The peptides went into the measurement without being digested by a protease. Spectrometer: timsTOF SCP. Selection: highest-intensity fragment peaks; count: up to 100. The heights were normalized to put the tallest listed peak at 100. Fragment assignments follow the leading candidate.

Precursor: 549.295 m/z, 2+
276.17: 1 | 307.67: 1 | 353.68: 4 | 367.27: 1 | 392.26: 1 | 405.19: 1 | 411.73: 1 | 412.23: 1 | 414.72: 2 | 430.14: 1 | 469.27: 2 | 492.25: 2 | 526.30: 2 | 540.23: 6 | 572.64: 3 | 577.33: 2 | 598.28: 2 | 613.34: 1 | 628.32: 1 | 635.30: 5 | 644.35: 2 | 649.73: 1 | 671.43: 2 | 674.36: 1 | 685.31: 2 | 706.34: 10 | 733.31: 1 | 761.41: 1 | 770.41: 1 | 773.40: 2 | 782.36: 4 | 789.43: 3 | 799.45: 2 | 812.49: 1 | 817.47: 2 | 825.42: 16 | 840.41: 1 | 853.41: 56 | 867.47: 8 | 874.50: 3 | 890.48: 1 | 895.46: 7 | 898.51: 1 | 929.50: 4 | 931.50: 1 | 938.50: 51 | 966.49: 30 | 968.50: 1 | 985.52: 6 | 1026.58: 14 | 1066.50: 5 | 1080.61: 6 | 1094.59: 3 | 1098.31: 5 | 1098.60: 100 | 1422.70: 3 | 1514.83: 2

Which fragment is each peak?
353.68: b6++, 392.26: y3+, 412.23: b4+, 598.28: RFM(+15.99)F internal, 635.30: PSRFM(+15.99) internal, 706.34: b6+, 782.36: PSRFM(+15.99)F internal, 825.42: y6-NH3+, 853.41: b7+, 929.50: y7+, 938.50: a8+, 966.49: b8+, 1026.58: y8+

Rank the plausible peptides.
{"APSRFM(+15.99)FLL": "secure"}

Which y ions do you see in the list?
y3, y7 and y8.

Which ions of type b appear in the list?
b4, b6, b7 and b8.

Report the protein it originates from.
Endoplasmic reticulum resident protein 27 (ERP27, Q96DN0), residues 4 to 12.

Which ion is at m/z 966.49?
The annotation at m/z 966.49 is b8+, which stands for the first 8 residues (APSRFMFL), charge 1+.